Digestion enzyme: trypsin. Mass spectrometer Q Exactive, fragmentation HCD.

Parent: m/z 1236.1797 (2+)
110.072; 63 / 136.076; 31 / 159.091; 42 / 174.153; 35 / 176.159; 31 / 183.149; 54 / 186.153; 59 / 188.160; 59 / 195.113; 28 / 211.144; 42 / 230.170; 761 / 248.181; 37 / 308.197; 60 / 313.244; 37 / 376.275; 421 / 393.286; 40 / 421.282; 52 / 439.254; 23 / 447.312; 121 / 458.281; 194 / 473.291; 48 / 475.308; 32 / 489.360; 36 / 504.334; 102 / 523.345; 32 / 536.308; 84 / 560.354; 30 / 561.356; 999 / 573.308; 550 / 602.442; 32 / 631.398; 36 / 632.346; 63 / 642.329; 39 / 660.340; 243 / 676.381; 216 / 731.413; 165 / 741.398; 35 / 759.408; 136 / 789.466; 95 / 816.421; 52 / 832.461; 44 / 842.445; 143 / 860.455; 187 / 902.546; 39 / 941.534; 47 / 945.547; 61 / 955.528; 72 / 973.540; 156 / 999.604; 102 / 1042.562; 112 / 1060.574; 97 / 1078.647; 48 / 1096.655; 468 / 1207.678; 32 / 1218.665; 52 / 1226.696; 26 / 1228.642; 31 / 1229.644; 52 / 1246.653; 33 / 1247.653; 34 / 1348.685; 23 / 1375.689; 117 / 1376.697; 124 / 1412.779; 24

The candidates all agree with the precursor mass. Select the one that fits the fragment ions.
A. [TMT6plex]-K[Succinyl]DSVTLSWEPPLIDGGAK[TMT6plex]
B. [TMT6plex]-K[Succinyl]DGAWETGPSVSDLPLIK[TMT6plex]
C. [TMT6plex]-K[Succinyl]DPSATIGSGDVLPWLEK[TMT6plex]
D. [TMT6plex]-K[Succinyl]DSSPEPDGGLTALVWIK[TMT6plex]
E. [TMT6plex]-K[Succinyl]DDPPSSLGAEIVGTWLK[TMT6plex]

Choose A, [TMT6plex]-K[Succinyl]DSVTLSWEPPLIDGGAK[TMT6plex].

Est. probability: 0.90
Marked peaks:
159.091: W immonium
183.149: internal PL-CO
195.113: internal PP
211.144: internal PL
230.170: cleaved tag
308.197: internal PPL
376.275: y1
421.282: internal PPLI
439.254: internal PLID
447.312: y2
458.281: b1
504.334: y3
536.308: internal PPLID
561.356: y4
573.308: b2
632.346: a3
642.329: b3-H2O
660.340: b3
676.381: y5
731.413: a4
741.398: b4-H2O
759.408: b4
789.466: y6
832.461: a5
842.445: b5-H2O
860.455: b5
902.546: y7
945.547: a6
955.528: b6-H2O
973.540: b6
999.604: y8
1042.562: b7-H2O
1060.574: b7
1078.647: y9-H2O
1096.655: y9
1207.678: y10-H2O
1228.642: b8-H2O
1246.653: b8
1247.653: b8 13C
1375.689: b9
1376.697: b9 13C